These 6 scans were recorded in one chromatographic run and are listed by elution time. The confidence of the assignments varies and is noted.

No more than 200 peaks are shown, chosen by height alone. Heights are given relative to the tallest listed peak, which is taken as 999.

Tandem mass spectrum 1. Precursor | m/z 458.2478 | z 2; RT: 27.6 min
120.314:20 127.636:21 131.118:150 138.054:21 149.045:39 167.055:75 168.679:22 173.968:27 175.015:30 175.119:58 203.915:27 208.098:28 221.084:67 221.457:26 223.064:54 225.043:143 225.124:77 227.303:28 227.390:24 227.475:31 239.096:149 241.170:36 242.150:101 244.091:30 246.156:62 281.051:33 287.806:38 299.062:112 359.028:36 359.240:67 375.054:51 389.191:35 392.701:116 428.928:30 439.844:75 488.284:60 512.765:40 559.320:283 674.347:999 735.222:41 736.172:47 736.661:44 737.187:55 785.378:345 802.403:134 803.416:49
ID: LQDAEIAR - 99%
Identified fragments: 175.119 y1+, 225.124 b2-NH3+, 242.150 b2+, 244.091 internal QD, 246.156 y2+, 359.240 y3+, 392.701 y7-H2O++, 488.284 y4+, 559.320 y5+, 674.347 y6+, 785.378 y7-NH3+, 802.403 y7+

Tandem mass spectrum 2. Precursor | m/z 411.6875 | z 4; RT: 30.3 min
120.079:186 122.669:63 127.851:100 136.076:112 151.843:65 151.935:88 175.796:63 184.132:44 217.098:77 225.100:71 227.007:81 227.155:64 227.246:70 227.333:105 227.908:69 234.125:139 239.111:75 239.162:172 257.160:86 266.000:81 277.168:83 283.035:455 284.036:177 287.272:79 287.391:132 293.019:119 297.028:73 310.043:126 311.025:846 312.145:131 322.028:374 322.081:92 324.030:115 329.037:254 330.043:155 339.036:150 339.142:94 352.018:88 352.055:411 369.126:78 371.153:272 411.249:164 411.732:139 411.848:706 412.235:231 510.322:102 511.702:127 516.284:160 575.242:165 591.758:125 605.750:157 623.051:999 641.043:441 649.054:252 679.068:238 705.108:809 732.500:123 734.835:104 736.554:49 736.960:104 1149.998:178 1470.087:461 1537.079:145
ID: no peptide assigned

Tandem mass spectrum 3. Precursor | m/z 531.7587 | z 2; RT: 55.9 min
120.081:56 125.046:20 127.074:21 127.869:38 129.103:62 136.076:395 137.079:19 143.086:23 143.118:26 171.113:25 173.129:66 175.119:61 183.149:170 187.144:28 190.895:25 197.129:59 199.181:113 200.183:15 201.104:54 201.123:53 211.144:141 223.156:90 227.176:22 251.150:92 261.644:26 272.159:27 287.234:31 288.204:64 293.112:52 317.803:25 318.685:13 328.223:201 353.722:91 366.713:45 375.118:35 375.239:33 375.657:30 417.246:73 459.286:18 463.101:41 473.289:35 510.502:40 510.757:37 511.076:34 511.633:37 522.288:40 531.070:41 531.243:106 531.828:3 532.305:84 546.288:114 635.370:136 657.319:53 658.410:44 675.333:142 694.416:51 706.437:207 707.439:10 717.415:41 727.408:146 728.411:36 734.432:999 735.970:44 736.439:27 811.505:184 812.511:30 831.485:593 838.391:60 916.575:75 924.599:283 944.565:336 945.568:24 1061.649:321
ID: [Gln->pyro-Glu]-QLYEEEIR - 99%
Identified fragments: 136.076 immonium Y, 137.079 immonium Y 13C, 175.119 y1+, 197.129 a2+, 288.204 y2+, 417.246 y3+, 546.288 y4+, 657.319 y5-H2O+, 675.333 y5+, 838.391 y6+
Likely co-fragmented peptide: HLDRLVPLV (2+), giving 251.150 b2+, 328.223 y3+, 734.432 b6+, 811.505 y7+, 831.485 b7+, 944.565 b8+

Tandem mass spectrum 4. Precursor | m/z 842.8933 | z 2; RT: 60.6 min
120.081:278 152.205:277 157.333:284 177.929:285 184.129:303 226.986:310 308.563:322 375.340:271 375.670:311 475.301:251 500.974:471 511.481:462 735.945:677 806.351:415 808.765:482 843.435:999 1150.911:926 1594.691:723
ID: none found

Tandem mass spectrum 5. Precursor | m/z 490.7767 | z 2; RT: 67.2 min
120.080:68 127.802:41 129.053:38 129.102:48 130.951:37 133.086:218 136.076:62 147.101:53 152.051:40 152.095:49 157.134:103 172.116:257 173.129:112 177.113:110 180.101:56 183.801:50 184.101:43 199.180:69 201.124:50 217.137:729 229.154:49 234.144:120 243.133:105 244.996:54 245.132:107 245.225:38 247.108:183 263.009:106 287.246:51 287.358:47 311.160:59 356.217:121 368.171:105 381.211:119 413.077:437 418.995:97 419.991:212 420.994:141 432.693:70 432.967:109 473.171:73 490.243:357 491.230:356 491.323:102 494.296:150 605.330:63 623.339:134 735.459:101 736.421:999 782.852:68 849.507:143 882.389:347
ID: MILELFSK - 99%
Identified fragments: 120.080 immonium F, 129.102 y1-H2O+, 217.137 a2+, 234.144 y2+, 243.133 internal LE, 245.132 b2+, 356.217 internal ILE, 381.211 y3+, 494.296 y4+, 605.330 y5-H2O+, 623.339 y5+, 736.421 y6+, 849.507 y7+

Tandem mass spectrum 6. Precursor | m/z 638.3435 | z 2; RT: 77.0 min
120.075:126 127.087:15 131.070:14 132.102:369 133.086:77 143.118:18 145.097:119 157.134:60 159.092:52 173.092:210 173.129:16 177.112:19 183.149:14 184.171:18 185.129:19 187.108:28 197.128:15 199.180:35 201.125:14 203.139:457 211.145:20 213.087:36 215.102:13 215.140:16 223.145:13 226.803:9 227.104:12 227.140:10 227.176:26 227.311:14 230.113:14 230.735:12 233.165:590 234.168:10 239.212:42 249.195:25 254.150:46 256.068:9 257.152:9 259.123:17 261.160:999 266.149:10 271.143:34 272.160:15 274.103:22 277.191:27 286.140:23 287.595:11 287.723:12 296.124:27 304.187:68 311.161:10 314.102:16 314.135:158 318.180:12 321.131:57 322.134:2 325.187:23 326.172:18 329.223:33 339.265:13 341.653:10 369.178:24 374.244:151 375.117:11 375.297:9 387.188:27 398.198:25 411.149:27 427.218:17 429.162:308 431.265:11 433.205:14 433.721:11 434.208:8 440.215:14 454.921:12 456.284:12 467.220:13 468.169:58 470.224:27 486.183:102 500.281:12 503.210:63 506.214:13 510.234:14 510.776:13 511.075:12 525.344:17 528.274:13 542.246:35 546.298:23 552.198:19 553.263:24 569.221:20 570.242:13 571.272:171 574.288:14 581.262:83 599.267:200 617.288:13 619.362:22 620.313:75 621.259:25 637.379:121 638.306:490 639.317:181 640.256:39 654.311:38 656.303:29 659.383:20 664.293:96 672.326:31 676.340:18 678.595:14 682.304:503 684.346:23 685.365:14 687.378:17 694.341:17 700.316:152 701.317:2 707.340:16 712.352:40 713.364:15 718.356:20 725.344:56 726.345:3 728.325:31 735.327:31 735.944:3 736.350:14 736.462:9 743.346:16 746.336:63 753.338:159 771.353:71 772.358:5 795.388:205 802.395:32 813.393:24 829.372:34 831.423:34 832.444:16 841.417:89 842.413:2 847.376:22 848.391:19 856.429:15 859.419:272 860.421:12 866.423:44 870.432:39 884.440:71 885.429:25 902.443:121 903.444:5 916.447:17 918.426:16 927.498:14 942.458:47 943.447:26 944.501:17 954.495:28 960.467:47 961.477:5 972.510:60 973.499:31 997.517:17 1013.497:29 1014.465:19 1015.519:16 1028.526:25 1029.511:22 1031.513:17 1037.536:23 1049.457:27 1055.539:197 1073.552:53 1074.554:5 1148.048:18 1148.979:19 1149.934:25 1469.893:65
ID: FLLPDTDGLTAL - 98%
Identified fragments: 132.102 y1+, 145.097 internal TA-CO, 173.092 internal TA, 183.149 internal LP-CO, 185.129 y2-H2O+, 197.128 internal LT-H2O, 199.180 internal LL-CO, 203.139 y2+, 211.145 internal LP, 213.087 internal PD, 215.140 internal LT, 227.176 internal LL, 233.165 a2+, 234.168 a2+ 13C, 254.150 internal GLT-H2O, 261.160 b2+, 272.160 internal GLT, 274.103 internal TDG, 286.140 internal DGL, 296.124 internal PDT-H2O, 304.187 y3+, 314.135 internal PDT, 326.172 internal LPD, 374.244 b3+, 387.188 internal TDGL, 427.218 internal LPDT, 429.162 internal PDTD, 456.284 y5-H2O+, 486.183 internal PDTDG, 599.267 internal PDTDGL, 687.378 b6+, 802.395 b7+, 831.423 a8+, 841.417 b8-H2O+, 842.413 b8-H2O+ 13C, 859.419 b8+, 860.421 b8+ 13C, 884.440 y9-H2O+, 902.443 y9+, 903.444 y9+ 13C, 954.495 b9-H2O+, 972.510 b9+, 997.517 y10-H2O+, 1055.539 b10-H2O+, 1073.552 b10+, 1074.554 b10+ 13C

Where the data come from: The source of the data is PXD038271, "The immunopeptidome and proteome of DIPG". Sample from Homo sapiens. Immunopeptidomics of patient-derived diffuse intrinsic pontine glioma (DIPG) cell lines to find HLA class I-presented peptide targets for immunotherapy. Four HLA-A*02:01-positive cell lines were lysed and HLA complexes captured sequentially, first with the anti-HLA-A2 antibody BB7.2, then with the pan class I antibody W6/32, giving one run per antibody per line. Conditions of this sample: strain: SU-DIPG43; material: cultured cells; health: diffuse intrinsic pontine glioma; medium: tumor stem medium; extract: HLA-A2 peptide pull-down (BB7.2); method: Q Exactive Plus, nanoLC-MS/MS DDA. No protease was used to prepare these peptides.